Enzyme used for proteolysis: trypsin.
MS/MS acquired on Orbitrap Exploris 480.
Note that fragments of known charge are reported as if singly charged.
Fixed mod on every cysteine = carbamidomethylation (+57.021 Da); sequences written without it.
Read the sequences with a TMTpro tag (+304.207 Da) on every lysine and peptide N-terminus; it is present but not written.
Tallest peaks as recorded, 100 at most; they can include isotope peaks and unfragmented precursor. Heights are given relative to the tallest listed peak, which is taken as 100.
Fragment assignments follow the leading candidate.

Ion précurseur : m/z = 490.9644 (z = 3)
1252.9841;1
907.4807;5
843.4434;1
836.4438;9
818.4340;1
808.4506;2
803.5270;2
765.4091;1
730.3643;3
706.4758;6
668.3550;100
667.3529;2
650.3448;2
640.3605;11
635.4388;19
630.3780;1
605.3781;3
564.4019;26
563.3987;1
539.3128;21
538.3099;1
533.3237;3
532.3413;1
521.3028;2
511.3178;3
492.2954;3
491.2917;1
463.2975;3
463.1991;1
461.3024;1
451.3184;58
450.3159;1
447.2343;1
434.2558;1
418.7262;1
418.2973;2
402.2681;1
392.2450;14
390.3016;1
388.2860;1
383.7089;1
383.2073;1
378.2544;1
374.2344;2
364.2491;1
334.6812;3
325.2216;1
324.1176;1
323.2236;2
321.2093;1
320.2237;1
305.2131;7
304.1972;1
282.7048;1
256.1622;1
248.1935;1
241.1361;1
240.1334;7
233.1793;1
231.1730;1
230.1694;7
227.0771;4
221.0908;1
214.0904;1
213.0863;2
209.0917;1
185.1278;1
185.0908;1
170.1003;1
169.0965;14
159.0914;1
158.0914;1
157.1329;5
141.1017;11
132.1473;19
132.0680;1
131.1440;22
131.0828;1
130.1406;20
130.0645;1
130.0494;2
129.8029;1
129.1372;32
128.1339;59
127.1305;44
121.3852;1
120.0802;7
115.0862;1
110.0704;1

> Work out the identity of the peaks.
451.3184 [y1 +K] | 564.4019 [y2 +L] | 282.7048 [y2^2] | 635.4388 [y3 +A] | 706.4758 [y4 +A] | 803.5270 [y5 +P] | 402.2681 [y5^2] | 392.2450 [b1 +S] | 539.3128 [b2 +F] | 668.3550 [b3 +E] | 765.4091 [b4 +P] | 836.4438 [b5 +A] | 907.4807 [b6 +A] | 521.3028 [b2-18] | 650.3448 [b3-18] | 818.4340 [b5-18] | 364.2491 [a1] | 511.3178 [a2] | 640.3605 [a3] | 808.4506 [a5] | 141.1017 [int PA-28] | 157.1329 [int AL-28] | 169.0965 [int PA] | 185.1278 [int AL] | 240.1334 [int PAA] | 256.1622 [int AAL] | 120.0802 [F immonium] | 305.2131 [intact tag] | 127.1305 [reporter ion] | 128.1339 [reporter ion] | 129.1372 [reporter ion] | 130.1406 [reporter ion] | 131.1440 [reporter ion] | 132.1473 [reporter ion] | 170.1003 [int PA 13C] | 241.1361 [int PAA 13C]

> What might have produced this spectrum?
SFEPAALK (confidence 99%)

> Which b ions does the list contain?
b1, b2, b3, b4, b5 and b6.

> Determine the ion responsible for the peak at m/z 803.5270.
At m/z 803.5270: y5, corresponding to the last 5 residues (PAALK), charge 1+.

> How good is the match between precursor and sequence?
Theory gives m/z 490.9652; the error is then -1.7 ppm.

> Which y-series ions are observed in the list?
y1, y2, y3, y4 and y5.